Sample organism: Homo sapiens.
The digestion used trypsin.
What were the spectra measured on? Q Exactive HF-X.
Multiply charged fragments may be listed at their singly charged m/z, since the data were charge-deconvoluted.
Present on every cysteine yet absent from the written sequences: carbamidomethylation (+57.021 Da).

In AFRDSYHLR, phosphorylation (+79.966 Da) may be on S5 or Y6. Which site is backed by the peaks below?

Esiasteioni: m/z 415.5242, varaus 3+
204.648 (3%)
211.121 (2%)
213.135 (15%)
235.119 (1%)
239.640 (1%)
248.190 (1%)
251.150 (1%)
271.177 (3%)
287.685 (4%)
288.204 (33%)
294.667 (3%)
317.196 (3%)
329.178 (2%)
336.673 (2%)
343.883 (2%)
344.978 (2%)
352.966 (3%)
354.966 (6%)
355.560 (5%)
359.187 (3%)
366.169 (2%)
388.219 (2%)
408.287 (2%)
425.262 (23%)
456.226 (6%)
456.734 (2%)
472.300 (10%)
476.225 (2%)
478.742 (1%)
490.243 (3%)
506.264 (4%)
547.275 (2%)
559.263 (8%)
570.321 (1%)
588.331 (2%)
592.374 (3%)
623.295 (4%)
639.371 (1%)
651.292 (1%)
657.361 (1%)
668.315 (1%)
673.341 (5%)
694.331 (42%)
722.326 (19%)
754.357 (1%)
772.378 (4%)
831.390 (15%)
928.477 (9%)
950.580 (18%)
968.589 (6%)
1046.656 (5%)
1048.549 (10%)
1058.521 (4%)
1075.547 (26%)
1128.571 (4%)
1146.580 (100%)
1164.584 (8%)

The modification is on S5: AFRDS(ph)YHLR. Fits S5, not Y6: y4^2+ at 294.667 and y4 at 588.331.

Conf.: almost certain
Peaks accounted for:
- y2, 288.204
- y3, 425.262
- y3^2+, 213.135
- y4, 588.331
- y4^2+, 294.667
- b4, 490.243
- y2-NH3, 271.177
- y5-H3PO4^2+, 329.178
- y6-H3PO4, 772.378
- y7-H3PO4, 928.477
- y8-H3PO4, 1075.547
- b5-H3PO4, 559.263
- b6-H3PO4, 722.326